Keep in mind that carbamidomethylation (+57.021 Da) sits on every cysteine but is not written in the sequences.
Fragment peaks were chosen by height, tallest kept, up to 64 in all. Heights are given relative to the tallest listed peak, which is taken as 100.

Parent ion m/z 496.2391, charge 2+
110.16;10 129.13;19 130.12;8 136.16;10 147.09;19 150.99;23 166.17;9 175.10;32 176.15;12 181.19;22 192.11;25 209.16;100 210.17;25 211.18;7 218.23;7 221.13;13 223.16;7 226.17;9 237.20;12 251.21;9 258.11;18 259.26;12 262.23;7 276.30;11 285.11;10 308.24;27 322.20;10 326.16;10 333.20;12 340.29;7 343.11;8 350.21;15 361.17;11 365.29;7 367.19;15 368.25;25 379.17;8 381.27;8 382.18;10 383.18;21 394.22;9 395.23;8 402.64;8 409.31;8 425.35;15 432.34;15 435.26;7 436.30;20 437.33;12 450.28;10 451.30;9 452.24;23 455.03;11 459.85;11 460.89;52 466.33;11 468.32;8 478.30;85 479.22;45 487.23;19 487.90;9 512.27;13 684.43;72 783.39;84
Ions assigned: imm(H) at 110.16 | y1 at 175.10 | a2 at 181.19 | b2 at 209.16 | b3 at 308.24 | y3 at 383.18 | b8++ at 409.31 | y8++ at 460.89 | p-H2O++ at 487.23 | y4 at 512.27 | y6 at 684.43 | y7 at 783.39
Rank 1: AHVGDEAHR (prob. 99%)
PTMs: none
Elemental formula: C40H62N16O14
Matched intensity: 38%
Bonds covered: 6 of 8
Precursor neutral mass: 990.464 Da

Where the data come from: The biological material was derived from Salmonella phage SPN3US. Conditions of this sample: material: cells; medium: M9CA medium with glucose. Proteins were proteolysed with trypsin. The data come from Orbitrap Fusion Lumos. Fragment tolerance: 0.5 m/z.